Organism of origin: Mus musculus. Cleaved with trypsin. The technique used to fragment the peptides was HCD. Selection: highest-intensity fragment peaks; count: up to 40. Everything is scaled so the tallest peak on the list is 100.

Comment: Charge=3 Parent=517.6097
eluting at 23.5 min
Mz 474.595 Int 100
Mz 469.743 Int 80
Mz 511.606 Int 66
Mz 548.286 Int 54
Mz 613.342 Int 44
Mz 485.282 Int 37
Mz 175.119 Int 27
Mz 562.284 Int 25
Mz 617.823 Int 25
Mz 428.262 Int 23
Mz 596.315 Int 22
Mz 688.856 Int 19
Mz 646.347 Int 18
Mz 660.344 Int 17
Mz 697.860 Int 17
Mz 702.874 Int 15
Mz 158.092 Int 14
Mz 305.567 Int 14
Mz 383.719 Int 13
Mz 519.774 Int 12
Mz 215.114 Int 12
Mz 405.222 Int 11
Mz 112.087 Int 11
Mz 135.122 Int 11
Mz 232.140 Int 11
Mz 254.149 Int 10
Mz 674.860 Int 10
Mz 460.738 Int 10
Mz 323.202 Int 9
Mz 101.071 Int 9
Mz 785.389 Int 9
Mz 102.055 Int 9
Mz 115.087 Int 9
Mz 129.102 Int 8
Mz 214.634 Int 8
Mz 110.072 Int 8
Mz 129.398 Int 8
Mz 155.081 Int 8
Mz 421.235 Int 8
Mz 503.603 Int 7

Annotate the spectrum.
474.595 (y14³⁺) | 469.743 (b9²⁺) | 511.606 (prec-H2O³⁺) | 548.286 (y11²⁺) | 613.342 (y6) | 485.282 (y5) | 175.119 (y1) | 562.284 (b11²⁺) | 617.823 (y12-NH3²⁺) | 428.262 (y4) | 596.315 (y6-NH3) | 688.856 (b14²⁺) | 660.344 (b13²⁺) | 702.874 (y14-NH3²⁺) | 158.092 (y1-NH3) | 383.719 (b7²⁺) | 519.774 (y10²⁺) | 215.114 (y2-NH3) | 112.087 (imm(R-NH3)) | 232.140 (y2) | 254.149 (GPV internal) | 460.738 (b9-H2O²⁺) | 101.071 (imm(Q)) | 785.389 (y8) | 102.055 (a1) | 214.634 (y4²⁺) | 155.081 (GP internal)

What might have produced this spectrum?
EGIRGPRGDQGPVGR
Reliability: very strong, 99%